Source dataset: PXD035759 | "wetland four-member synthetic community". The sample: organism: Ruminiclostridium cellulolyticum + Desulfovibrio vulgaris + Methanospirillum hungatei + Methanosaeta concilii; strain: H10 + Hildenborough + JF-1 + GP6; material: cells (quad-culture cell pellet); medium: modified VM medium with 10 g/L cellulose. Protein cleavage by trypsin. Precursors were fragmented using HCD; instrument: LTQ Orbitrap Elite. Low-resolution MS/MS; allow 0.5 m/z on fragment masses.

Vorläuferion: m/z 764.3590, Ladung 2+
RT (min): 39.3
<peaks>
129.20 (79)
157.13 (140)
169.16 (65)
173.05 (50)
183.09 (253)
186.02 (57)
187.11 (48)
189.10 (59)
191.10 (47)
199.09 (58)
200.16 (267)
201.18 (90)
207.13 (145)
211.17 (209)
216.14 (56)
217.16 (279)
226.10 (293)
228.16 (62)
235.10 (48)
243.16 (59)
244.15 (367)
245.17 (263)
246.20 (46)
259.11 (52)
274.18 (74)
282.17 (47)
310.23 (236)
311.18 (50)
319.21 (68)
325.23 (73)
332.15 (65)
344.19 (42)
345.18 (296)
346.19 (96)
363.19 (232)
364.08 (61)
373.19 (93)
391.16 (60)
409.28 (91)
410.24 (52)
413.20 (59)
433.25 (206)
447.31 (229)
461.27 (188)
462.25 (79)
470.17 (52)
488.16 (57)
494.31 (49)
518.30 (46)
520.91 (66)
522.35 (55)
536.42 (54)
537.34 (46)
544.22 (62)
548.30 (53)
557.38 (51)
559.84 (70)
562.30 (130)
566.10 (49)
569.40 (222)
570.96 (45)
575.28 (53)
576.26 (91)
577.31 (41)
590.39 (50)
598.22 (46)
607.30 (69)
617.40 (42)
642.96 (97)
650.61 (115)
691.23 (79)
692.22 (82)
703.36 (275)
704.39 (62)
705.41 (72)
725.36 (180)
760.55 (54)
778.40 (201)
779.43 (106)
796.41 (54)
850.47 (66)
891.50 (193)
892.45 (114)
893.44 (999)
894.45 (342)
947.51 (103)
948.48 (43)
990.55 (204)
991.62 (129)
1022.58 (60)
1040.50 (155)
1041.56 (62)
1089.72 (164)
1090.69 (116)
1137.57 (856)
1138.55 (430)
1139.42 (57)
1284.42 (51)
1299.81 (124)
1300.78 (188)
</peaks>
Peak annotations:
191.10: y2
319.21: y3
433.25: y5
562.30: y6
725.36: y7
796.41: y8
893.44: y9
447.31: y9^2+
1040.50: y10
520.91: y10^2+
1137.57: y11
569.40: y11^2+
642.96: y12^2+
157.13: b2
244.15: b3
391.16: b4
173.05: y2-H2O
544.22: y6-H2O
778.40: y8-H2O
1022.58: y10-H2O
226.10: b3-H2O
373.19: b4-H2O
617.40: b6-H2O
129.20: a2
216.14: a3
607.30: a6
363.19: a4 or y7^2+
779.43: y8-H2O isotope
894.45: y9 isotope
1041.56: y10 isotope
1138.55: y11 isotope
Proposed sequence: VGSFPFPAYEGGKGD
Reliability: 99%
Lower-ranked matches: none found
Calculated mass: 1526.7042 Da
Share of listed intensity explained: 47%
Backbone bonds with an ion: 11 of 14
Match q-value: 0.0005
From protein: Extracellular solute-binding protein family 1 (Ccel_1133, B8HZZ0)
Species: Ruminiclostridium cellulolyticum
Precursor neutral mass: 1526.703 Da
Cleavage: one end was not made by the enzyme
Order taken from the database: V1-G2, G14-D15